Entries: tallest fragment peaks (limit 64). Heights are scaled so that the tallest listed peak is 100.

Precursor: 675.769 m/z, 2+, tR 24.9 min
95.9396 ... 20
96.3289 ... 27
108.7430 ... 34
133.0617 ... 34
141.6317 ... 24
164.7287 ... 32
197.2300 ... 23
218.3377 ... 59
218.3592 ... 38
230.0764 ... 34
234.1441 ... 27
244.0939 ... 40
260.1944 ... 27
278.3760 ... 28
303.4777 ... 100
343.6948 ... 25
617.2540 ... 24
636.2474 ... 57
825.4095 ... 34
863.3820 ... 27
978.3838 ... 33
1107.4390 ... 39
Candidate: DQEDNIDDGDSK - strong
Modifications: none
Theoretical neutral mass: 1349.5219 Da
Explained intensity: 28%
Bonds covered: 5 of 11
Taxon: Drosophila melanogaster
Ion assignments:
- 234.1441: y2+
- 244.0939: b2+
- 636.2474: y6+
- 863.3820: y8+
- 978.3838: y9+
- 1107.4390: y10+

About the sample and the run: Taxon: Drosophila melanogaster. Experimental condition: material: cultured cells; medium: Schneider's Drosophila medium; time: 48 h. Proteolysis: trypsin. Data were collected with HCD fragmentation on Q Exactive HF.